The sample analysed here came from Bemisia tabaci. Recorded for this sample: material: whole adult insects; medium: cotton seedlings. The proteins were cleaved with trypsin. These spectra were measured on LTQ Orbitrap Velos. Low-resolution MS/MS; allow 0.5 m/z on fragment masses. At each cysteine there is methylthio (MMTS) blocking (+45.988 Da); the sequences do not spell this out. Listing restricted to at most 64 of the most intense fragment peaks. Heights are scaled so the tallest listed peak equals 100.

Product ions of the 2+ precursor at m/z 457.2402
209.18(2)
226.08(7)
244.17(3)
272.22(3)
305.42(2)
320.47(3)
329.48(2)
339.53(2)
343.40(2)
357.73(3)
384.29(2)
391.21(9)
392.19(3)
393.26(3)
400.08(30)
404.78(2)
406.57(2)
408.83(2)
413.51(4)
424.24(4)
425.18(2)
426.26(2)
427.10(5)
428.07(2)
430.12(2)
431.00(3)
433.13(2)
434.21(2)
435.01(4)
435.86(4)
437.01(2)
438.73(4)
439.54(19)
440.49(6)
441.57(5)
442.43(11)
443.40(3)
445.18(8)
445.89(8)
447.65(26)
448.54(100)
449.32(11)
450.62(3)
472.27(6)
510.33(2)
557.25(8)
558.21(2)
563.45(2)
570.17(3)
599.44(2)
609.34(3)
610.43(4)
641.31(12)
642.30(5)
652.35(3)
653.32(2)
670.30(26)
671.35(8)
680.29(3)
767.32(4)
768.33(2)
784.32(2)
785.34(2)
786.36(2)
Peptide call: DKLDHASK - 99%
Formula: C38H64N12O14
Theoretical neutral mass: 912.4665 Da
Bonds covered: 7 of 7
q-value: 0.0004
Protein match: Arf-GAP domain-containing protein (BEMITA_LOCUS14047, A0A9P0AQF1)
Species: Bemisia tabaci
Ions assigned:
209.18(2) "?"
226.08(7) "b2-H2O"
244.17(3) "b2"
272.22(3) "?"
305.42(2) "?"
320.47(3) "?"
329.48(2) "?"
339.53(2) "?"
343.40(2) "?"
357.73(3) "?"
384.29(2) "?"
391.21(9) "?"
392.19(3) "?"
393.26(3) "?"
400.08(30) "y7^2"
404.78(2) "?"
406.57(2) "?"
408.83(2) "?"
413.51(4) "?"
424.24(4) "y4-H2O"
425.18(2) "?"
426.26(2) "?"
427.10(5) "?"
428.07(2) "?"
430.12(2) "?"
431.00(3) "?"
433.13(2) "?"
434.21(2) "?"
435.01(4) "?"
435.86(4) "?"
437.01(2) "?"
438.73(4) "?"
439.54(19) "?"
440.49(6) "?"
441.57(5) "?"
442.43(11) "y4"
443.40(3) "y4 M+1"
445.18(8) "?"
445.89(8) "?"
447.65(26) "?"
448.54(100) "parent-H2O^2"
449.32(11) "?"
450.62(3) "?"
472.27(6) "b4"
510.33(2) "?"
557.25(8) "y5"
558.21(2) "y5 M+1"
563.45(2) "?"
570.17(3) "?"
599.44(2) "?"
609.34(3) "b5"
610.43(4) "?"
641.31(12) "?"
642.30(5) "?"
652.35(3) "?"
653.32(2) "?"
670.30(26) "y6"
671.35(8) "y6 M+1"
680.29(3) "b6"
767.32(4) "b7"
768.33(2) "b7 M+1"
784.32(2) "?"
785.34(2) "?"
786.36(2) "?"